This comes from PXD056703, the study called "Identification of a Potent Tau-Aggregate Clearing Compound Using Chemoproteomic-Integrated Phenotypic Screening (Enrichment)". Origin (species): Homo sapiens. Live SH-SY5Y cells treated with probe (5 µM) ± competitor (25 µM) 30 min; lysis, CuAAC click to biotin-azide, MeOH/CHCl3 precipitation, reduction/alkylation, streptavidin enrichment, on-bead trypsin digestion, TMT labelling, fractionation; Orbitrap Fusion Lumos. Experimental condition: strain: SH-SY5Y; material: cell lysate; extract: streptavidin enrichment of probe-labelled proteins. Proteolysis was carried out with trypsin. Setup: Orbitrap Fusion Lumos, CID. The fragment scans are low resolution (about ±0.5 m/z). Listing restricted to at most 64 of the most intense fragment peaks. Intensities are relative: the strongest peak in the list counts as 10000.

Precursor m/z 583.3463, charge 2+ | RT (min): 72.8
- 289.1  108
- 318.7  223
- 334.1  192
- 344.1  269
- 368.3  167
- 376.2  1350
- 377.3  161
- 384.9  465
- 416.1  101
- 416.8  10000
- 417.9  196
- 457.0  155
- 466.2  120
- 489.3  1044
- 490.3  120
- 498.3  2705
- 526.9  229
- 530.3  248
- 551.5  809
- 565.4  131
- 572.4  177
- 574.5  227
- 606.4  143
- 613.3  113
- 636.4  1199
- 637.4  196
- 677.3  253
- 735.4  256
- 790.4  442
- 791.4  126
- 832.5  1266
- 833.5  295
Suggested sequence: IGYPVM[Oxidation]IK[TMT6plex], 99%
Mods: oxidation on M6 and a TMT 6/10/11-plex tag on K8
Chemical formula: C52[13C]4H93N10[15N]O13S
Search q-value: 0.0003
Peaks accounted for:
- 289.1  108 none
- 318.7  223 none
- 334.1  192 none
- 344.1  269 none
- 368.3  167 none
- 376.2  1350 y1
- 377.3  161 y1 iso1
- 384.9  465 none
- 416.1  101 none
- 416.8  10000 y5²⁺
- 417.9  196 none
- 457.0  155 none
- 466.2  120 none
- 489.3  1044 y2
- 490.3  120 y2 iso1
- 498.3  2705 y6²⁺
- 526.9  229 y7²⁺
- 530.3  248 b5
- 551.5  809 none
- 565.4  131 none
- 572.4  177 none
- 574.5  227 precursor-H2O²⁺
- 606.4  143 none
- 613.3  113 none
- 636.4  1199 y3
- 637.4  196 y3 iso1
- 677.3  253 b6
- 735.4  256 y4
- 790.4  442 b7
- 791.4  126 b7 iso1
- 832.5  1266 y5
- 833.5  295 y5 iso1